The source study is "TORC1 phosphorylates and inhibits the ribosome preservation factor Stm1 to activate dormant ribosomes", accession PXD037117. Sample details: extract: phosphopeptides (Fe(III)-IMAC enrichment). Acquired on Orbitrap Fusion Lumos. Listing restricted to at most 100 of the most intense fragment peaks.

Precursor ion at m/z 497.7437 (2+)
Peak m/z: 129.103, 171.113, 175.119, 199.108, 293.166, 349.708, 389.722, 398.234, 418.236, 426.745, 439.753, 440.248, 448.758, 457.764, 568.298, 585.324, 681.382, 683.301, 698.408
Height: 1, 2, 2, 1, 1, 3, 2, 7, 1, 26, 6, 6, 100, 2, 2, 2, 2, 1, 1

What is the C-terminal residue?
R, arginine.

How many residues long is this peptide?
A total of 8 residues.

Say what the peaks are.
{"y1 +R": 175.12, "y5": 683.30, "b2 +TP": 199.11, "y5-H3PO4": 585.32, "y5-H3PO4++": 293.17, "y6-H3PO4": 698.41, "y6-H3PO4++": 349.71, "y7-H3PO4++": 398.23, "a2": 171.11, "precursor-H3PO4++": 448.76}

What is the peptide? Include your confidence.
TPLGQRS[Phospho]R (99%)